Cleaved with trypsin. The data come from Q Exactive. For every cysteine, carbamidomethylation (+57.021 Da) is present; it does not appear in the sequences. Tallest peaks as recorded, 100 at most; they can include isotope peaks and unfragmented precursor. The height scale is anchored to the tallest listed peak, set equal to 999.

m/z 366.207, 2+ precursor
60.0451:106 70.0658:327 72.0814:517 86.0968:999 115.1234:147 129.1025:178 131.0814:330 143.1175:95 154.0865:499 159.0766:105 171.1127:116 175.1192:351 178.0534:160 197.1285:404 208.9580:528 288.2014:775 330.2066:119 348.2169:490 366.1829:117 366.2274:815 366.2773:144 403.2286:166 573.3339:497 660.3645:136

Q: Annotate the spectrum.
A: 175.1192: y1 +R; 288.2014: y2 +L; 403.2286: y3 +D; 573.3339: y5 +GI; 660.3645: y6 +S; 159.0766: b2 +AS; 131.0814: a2; 143.1175: GI-CO internal; 171.1127: GI internal; 60.0451: imm S; 86.0968: imm L/I

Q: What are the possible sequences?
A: ASGIDLR (prob. 95%)

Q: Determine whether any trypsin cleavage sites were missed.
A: Zero missed sites.